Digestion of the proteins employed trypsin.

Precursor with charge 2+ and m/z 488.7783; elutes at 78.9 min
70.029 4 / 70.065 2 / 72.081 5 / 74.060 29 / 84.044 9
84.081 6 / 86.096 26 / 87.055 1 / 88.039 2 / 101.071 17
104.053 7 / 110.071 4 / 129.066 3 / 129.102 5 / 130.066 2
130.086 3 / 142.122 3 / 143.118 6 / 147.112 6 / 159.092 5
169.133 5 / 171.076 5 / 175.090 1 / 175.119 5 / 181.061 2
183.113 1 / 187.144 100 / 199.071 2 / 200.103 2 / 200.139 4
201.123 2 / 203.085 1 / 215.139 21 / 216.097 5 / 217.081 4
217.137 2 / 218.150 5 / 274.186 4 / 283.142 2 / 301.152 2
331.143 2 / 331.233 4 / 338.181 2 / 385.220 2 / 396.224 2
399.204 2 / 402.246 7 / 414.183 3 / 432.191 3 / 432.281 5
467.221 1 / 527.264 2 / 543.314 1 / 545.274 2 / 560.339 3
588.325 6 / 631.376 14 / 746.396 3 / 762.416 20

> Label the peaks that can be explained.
[(187.144, "a2"), (74.060, "a1"), (86.096, "imm L/I"), (215.139, "b2"), (762.416, "y7"), (101.071, "imm Q"), (631.376, "y6"), (84.044, "imm Q-NH3"), (104.053, "imm M"), (147.112, "y1"), (84.081, "imm K-NH3"), (129.102, "y1-H2O"), (432.281, "y4"), (218.150, "y2"), (331.233, "y3"), (200.139, "y2-H2O"), (432.191, "int MAQT"), (130.086, "y1-NH3"), (560.339, "y5"), (527.264, "b5-H2O"), (331.143, "int MAQ"), (301.152, "int AQT"), (200.103, "int AQ"), (399.204, "b4-H2O"), (545.274, "b5"), (201.123, "y2-NH3"), (283.142, "int AQT-H2O"), (203.085, "int MA"), (175.090, "int MA-CO"), (543.314, "y5-NH3")]

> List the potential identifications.
TLMAQTLAK
Conf.: firm

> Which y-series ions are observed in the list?
y1, y2, y3, y4, y5, y6 and y7.

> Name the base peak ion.
Ion a2 is the peak at m/z 187.144: the first 2 residues (TL), charge 1+, minus CO.